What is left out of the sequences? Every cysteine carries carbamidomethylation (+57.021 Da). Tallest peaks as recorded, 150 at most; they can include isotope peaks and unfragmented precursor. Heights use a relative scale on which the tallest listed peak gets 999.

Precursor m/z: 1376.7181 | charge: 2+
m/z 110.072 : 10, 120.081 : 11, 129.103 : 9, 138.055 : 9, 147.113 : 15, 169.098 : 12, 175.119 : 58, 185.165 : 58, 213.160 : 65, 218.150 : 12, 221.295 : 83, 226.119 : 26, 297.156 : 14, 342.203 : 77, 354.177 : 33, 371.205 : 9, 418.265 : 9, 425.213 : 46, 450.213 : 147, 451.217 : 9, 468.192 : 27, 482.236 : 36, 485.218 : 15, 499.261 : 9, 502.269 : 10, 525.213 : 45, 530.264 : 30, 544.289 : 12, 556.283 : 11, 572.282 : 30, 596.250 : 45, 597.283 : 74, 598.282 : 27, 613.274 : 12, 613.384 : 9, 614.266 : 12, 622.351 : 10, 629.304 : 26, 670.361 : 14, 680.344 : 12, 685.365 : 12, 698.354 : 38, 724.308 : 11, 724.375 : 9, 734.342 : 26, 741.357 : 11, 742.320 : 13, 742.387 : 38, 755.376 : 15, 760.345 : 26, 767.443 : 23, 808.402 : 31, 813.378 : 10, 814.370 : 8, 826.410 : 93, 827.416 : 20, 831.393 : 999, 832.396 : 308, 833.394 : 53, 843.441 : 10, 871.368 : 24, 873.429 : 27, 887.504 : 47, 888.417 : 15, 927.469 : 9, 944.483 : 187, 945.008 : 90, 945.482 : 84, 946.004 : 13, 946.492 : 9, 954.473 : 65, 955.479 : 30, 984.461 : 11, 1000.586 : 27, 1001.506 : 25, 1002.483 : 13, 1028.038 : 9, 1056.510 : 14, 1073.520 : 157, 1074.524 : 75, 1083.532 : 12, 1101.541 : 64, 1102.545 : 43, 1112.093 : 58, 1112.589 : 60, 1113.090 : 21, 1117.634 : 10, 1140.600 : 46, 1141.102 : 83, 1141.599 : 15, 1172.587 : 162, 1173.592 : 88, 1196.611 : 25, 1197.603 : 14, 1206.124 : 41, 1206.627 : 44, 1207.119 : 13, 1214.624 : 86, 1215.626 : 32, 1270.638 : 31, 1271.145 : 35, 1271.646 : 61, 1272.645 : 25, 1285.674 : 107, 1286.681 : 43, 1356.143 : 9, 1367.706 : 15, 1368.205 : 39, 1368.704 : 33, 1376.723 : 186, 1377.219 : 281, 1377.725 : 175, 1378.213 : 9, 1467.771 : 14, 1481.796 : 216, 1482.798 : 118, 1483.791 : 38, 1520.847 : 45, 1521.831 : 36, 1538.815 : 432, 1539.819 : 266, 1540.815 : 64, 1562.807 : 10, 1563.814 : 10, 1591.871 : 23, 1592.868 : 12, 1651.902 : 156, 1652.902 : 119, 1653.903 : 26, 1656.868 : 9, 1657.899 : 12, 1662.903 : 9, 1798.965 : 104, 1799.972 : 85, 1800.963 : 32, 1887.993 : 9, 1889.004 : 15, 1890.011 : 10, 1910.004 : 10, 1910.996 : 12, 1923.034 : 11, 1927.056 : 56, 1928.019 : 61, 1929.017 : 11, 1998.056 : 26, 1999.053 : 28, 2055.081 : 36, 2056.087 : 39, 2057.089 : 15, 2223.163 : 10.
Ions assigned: immonium H at 110.072; immonium F at 120.081; PA internal at 169.098; y1 at 175.119; a2 at 185.165; b2 at 213.160; GPA internal at 226.119; PAGA internal at 297.156; b3 at 342.203; PAGAQ internal at 425.213; y4 at 450.213; y4 isotope at 451.217; a5 at 502.269; b5 at 530.264; PAGAQF internal at 572.282; y5 at 597.283; y5 isotope at 598.282; a7 at 670.361; b7-H2O at 680.344; b7 at 698.354; y6 at 734.342; b8 at 755.376; b9-H2O at 808.402; y7-H2O at 813.378; y7-NH3 at 814.370; b9 at 826.410; b9 isotope at 827.416; y7 at 831.393; y7 isotope at 832.396; y7 2nd isotope at 833.394; y8 at 944.483; y8 isotope at 945.482; y8 2nd isotope at 946.492; b10 at 954.473; b10 isotope at 955.479; y19++ at 1028.038; y9 at 1073.520; y9 isotope at 1074.524; b11-H2O at 1083.532; b11 at 1101.541; b11 isotope at 1102.545; y21++ at 1112.093; y21++ isotope at 1112.589; y21++ 2nd isotope at 1113.090; y22++ at 1140.600; y22++ isotope at 1141.102; y22++ 2nd isotope at 1141.599; y10 at 1172.587; y10 isotope at 1173.592; b12-H2O at 1196.611; y23++ at 1206.124; y23++ isotope at 1206.627; y23++ 2nd isotope at 1207.119; b12 at 1214.624; b12 isotope at 1215.626; y24++ at 1270.638; y24++ isotope at 1271.145; b13 at 1271.646; b13 isotope at 1272.645; y11 at 1285.674; y11 isotope at 1286.681; p-H2O++ at 1367.706; p-NH3++ at 1368.205; p-NH3++ isotope at 1368.704; p++ at 1376.723; p++ isotope at 1377.219; p++ 2nd isotope at 1377.725; b15 at 1467.771; y13 at 1481.796; y13 isotope at 1482.798; y13 2nd isotope at 1483.791; y14 at 1538.815; y14 isotope at 1539.819; y14 2nd isotope at 1540.815; b16-NH3 at 1563.814; y15 at 1651.902; y15 isotope at 1652.902; y15 2nd isotope at 1653.903; b17-NH3 at 1662.903; y16 at 1798.965; y16 isotope at 1799.972; y16 2nd isotope at 1800.963; y17-NH3 at 1910.004; y17-NH3 isotope at 1910.996; y18 at 1998.056; y18 isotope at 1999.053; y19 at 2055.081; y19 isotope at 2056.087; y19 2nd isotope at 2057.089; y21 at 2223.163
Hits:
* LVEMGPAGAQFLGPVIVEIPHFGSMR	99%
Chemical formula: C126H198N32O33S2
Calculated mass: 2751.4240 Da
Error: -0.9 ppm
Explained intensity: 84%
Backbone bonds with an ion: 20 of 25
Source protein: Ankyrin-3 (ANK3, Q12955)
Organism: Homo sapiens
Order not fixed by the main ion series: L1-V2, P6-A7, P14-V15, G23-M25

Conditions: Sample organism: Homo sapiens. Sample details: material: kidney tissue; method: LC-MS/MS, Q Exactive HF. Proteolysis was carried out with trypsin. Fragmentation was done with HCD.